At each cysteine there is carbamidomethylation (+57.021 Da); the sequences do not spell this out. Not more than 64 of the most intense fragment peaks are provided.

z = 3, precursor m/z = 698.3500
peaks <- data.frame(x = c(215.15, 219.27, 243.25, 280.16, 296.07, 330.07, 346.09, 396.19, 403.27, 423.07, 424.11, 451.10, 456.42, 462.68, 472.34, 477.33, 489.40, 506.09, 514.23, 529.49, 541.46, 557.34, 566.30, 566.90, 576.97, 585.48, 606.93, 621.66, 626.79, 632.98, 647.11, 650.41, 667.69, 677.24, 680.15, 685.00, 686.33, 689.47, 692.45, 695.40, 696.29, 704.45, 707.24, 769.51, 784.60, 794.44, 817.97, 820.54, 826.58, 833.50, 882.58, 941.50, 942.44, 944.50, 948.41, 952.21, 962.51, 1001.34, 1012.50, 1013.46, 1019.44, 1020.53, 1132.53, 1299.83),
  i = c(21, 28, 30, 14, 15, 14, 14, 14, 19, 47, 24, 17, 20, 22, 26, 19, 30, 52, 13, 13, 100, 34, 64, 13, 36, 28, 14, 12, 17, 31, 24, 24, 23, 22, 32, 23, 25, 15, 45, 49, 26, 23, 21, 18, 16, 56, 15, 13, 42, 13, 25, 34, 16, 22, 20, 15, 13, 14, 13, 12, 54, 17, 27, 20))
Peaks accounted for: 489.40 -> y5; 647.11 -> y7; 704.45 -> y8; 833.50 -> y9; 962.51 -> y10; 1019.44 -> y11; 1132.53 -> y12; 685.00 -> y14++; 826.58 -> y16++; 566.30 -> b10++; 695.40 -> b12++; 296.07 -> b3-NH3; 707.24 -> b6-H2O; 557.34 -> b10-H2O++; 686.33 -> y8-H2O or b12-H2O++; 944.50 -> b8-NH3 or y10-H2O; 692.45 -> precursor-H2O+++; 1020.53 -> y11 iso1
Putative peptide: QALEPWHVLGEEGSAGGTVR
Probability correct: 0.99
Other contenders: none
Mods: none | Elemental formula: C91H141N27O30 | Mass error: -2.7 ppm | Intensity explained: 33% | Bond coverage: 9 of 19 | Precursor neutral mass: 2092.028 Da

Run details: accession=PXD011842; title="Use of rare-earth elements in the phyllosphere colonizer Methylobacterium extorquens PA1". This one is from Methylorubrum extorquens PA1. Experimental condition: strain: PA1; material: bacterial cells. Enzyme: trypsin. Instrument: Orbitrap Fusion, HCD. Fragment masses are of low resolution, good to about 0.5 m/z.